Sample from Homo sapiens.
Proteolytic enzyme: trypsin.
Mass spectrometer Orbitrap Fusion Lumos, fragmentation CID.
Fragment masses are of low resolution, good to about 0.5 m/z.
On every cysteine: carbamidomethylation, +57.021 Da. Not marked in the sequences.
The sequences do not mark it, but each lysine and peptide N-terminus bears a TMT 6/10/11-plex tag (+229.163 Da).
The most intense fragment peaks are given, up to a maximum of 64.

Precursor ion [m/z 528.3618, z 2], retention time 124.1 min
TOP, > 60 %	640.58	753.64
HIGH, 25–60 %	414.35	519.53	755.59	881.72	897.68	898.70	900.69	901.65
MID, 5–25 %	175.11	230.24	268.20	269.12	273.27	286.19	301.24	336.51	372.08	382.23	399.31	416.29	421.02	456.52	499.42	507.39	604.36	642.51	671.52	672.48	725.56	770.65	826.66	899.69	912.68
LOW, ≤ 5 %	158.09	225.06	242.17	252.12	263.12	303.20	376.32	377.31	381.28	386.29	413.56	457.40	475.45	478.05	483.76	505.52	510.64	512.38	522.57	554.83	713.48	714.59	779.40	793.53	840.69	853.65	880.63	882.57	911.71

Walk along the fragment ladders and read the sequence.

Precursor at m/z 528.3618 and 2+, hence neutral mass 1054.709 Da.

Series: y; read from: C-terminus; start: water plus a proton (19.018):
y1 175.11: +156.09 = R
y2 303.20: +128.09 = Q
y3 416.29: +113.09 = L/I
y5 642.51: +226.22 = a gap that fits E + P, or L/I + L/I (order open)
y6 755.59: +113.08 = L/I
Beyond the last y ion, up to the whole peptide (MH+): 300.13 = A with the terminal +229.16

b series, reading in from the N-terminus, initial value a proton (1.007):
b1 301.24: +300.23 = A with the terminal +229.16
b2 414.35: +113.11 = L/I
b4 640.58: +226.23 = a gap that fits E + P, or L/I + L/I (order open)
b5 753.64: +113.06 = L/I
b6 881.72: +128.08 = Q
Gap between the last b ion and the whole peptide (MH+, less water): 155.99 = R

Combined: AL[226.23]LQR. These steps give only the mass of each gap. I and L are not distinguished.

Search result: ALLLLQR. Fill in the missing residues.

LL weighs 226.168, for the gap of 226.23.
Whole peptide: calculated 1054.707 Da, measured 1054.709.

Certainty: 95%
Assignments: b4+ = 640.58, b5+ = 753.64, b2+ = 414.35, b6+ = 881.72, parent-H2O++ = 519.53, y6+ = 755.59, y5+ = 642.51, b1+ = 301.24, y1+ = 175.11, y2-NH3+ = 286.19, a1+ = 273.27, a3+ = 499.42, y3-NH3+ = 399.31, y3+ = 416.29, a2+ = 386.29, a6+ = 853.65, y2+ = 303.20, y4-NH3+ = 512.38, b6+ iso1 = 882.57